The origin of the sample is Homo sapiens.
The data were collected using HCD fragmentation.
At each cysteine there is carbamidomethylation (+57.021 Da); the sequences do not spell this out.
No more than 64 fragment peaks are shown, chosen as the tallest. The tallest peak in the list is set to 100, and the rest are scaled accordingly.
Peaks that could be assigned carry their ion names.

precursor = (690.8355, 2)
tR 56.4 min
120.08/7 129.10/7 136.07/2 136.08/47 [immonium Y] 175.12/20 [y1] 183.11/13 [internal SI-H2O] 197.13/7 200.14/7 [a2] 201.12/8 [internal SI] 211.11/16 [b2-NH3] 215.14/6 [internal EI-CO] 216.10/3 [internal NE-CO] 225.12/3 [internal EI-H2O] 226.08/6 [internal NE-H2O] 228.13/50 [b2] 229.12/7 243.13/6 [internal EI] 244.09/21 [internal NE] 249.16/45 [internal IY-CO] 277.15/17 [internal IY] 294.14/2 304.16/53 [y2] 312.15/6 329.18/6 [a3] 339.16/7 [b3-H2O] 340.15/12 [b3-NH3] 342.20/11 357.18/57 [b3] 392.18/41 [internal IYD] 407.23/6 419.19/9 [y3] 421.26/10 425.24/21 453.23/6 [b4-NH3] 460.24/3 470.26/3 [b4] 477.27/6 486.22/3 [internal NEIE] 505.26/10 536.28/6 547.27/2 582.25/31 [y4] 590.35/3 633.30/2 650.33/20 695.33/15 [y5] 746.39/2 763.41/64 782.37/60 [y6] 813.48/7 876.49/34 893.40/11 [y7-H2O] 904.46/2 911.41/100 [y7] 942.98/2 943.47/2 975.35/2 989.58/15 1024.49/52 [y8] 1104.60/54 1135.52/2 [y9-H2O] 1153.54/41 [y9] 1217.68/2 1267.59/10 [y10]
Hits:
- LNEIESIYDER [secure, 99%]
PTMs: none
Intensity explained: 71%
Bonds covered: 10 of 10
Protein: Paired amphipathic helix protein Sin3a (SIN3A, Q96ST3)
Residues: 750-760
Species: Homo sapiens
Precursor neutral mass: 1379.656 Da